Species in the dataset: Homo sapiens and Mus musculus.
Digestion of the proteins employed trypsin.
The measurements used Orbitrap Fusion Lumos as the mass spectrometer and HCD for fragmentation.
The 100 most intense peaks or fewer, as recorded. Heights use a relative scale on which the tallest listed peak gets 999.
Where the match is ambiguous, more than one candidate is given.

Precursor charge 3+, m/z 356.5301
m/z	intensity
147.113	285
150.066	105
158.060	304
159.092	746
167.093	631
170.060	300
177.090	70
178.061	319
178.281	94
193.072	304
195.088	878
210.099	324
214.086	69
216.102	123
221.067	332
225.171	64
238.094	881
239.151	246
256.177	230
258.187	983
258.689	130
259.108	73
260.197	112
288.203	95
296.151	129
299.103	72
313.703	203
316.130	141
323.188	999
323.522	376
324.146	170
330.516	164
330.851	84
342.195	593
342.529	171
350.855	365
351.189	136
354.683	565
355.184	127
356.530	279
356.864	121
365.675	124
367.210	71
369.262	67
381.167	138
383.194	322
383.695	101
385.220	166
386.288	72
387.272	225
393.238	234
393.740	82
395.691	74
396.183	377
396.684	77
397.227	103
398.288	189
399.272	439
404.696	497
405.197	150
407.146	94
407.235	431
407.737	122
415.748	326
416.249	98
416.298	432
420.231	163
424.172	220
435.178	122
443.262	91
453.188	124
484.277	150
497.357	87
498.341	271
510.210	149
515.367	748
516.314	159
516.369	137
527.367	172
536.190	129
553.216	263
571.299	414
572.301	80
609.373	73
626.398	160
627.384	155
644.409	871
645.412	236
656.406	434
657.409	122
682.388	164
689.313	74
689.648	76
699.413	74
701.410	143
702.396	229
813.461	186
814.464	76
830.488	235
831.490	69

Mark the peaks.
y1 at 147.113; y2 at 260.197; y3 at 416.298; y4 at 515.367; y4²⁺ at 258.187; y5 at 644.409; y6 at 830.488; y6²⁺ at 415.748; y7²⁺ at 484.277; y7³⁺ at 323.188; b2 at 238.094; b3 at 424.172; b4 at 553.216; b6²⁺ at 404.696; y3-H2O at 398.288; y3-NH3 at 399.272; y4-H2O at 497.357; y4-NH3 at 498.341; y5-H2O at 626.398; y5-NH3 at 627.384; y5-H2O²⁺ at 313.703; y6-NH3 at 813.461; y6-NH3²⁺ at 407.235; b6-H2O²⁺ at 395.691; a2 at 210.099; a3 at 396.183; precursor-NH3³⁺ at 350.855; precursor³⁺ at 356.530; internal VR at 256.177; internal HW-CO at 296.151; internal WE at 316.130; internal HW at 324.146; internal EVR-H2O at 367.210; internal VRI at 369.262; internal EVR at 385.220; internal HWE-H2O at 435.178; internal HWE at 453.188; internal WEVR at 571.299; immonium W at 159.092; y4²⁺+i at 258.689; y7³⁺+i at 323.522; precursor-NH3³⁺+i at 351.189; precursor³⁺+i at 356.864; b6²⁺+i at 405.197; y6-NH3²⁺+i at 407.737; y6²⁺+i at 416.249; y4+i at 516.369; internal WEVR+i at 572.301; y5+i at 645.412; y6-NH3+i at 814.464; y6+i at 831.490

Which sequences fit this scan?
{"(carb)-GHWEVRIK": "90%"}